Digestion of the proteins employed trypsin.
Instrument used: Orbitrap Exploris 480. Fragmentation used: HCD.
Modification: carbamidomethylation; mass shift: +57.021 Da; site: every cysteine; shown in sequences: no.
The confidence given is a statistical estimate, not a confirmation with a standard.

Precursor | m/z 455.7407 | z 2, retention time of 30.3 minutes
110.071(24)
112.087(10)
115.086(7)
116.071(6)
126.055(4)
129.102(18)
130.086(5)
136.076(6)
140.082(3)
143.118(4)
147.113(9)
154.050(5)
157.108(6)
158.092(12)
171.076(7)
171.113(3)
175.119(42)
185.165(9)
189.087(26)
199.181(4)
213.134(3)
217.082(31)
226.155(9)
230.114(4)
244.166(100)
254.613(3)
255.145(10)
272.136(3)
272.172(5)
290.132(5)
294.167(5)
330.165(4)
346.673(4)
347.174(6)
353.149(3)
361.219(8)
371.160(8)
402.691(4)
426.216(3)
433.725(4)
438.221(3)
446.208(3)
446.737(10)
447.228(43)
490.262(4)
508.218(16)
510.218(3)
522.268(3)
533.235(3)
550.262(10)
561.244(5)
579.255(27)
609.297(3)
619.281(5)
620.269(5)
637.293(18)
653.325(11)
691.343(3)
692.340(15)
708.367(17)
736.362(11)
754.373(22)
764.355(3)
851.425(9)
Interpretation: RTYESVR
ID confidence: 99%
Chemical formula: C38H63N13O13
Calculated monoisotopic mass: 909.4668 Da
Error: +0.0 ppm
Matched intensity: 37%
Bonds covered: 6 of 6
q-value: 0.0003
Residues the ladder does not order: none
Fragment assignments: 175.119 y(1), 361.219 y(3), 490.262 y(4), 653.325 y(5), 754.373 y(6), 550.262 b(4), 637.293 b(5), 736.362 b(6), 157.108 y(1)-H2O, 158.092 y(1)-NH3, 533.235 b(4)-NH3, 619.281 b(5)-H2O, 620.269 b(5)-NH3, 522.268 a(4), 609.297 a(5), 708.367 a(6), 446.737 precursor-H2O++, 447.228 precursor-NH3++, 112.087 imm(R-NH3), 136.076 imm(Y)